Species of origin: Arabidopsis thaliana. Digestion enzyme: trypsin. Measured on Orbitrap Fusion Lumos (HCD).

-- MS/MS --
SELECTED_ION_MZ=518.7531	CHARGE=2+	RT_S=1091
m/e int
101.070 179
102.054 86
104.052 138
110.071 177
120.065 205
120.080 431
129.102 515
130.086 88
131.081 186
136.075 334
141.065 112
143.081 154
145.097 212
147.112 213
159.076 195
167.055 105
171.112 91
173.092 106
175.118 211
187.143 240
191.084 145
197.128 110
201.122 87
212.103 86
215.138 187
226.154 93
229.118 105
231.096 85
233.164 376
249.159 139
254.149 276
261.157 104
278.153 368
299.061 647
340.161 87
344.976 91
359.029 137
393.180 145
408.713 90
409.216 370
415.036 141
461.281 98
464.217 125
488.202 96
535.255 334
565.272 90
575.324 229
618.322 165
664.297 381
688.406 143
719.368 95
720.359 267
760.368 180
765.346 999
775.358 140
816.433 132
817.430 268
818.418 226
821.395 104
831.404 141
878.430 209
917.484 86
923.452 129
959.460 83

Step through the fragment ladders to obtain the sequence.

Taking the precursor at m/z 518.7531 with its charge of 2+, we get a neutral mass of 1035.492 Da.

Start at 19.018 (water plus a proton) and follow the y series from the C-terminus:
y1 147.112: +128.094 = K
y2 278.153: +131.041 = M
y3 393.180: +115.027 = D
y4 464.217: +71.037 = A
y5 535.255: +71.038 = A
y6 664.297: +129.042 = E
y7 765.346: +101.049 = T
y8 878.430: +113.084 = L/I
From the last y ion to the whole peptide (MH+): 158.07 = perhaps A + S, or G + T (order unknown)

Together the steps give [158.07 Da]LTEAADMK, with each open stretch written as its mass. L is written for L/I.

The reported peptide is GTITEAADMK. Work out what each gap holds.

GT accounts for the 158.07 gap (calc. 158.069).
Whole peptide: calculated 1035.491 Da, measured 1035.492.

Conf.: secure, 99%
What each peak is:
ion	m/z
imm(E)	102.054
imm(M)	104.052
y1-H2O	129.102
y1-NH3	130.086
a2	131.081
b2-H2O	141.065
y1	147.112
b2	159.076
b3-H2O	254.149
y2	278.153
y3	393.180
y4	464.217
y5	535.255
y6	664.297
y7	765.346
y8	878.430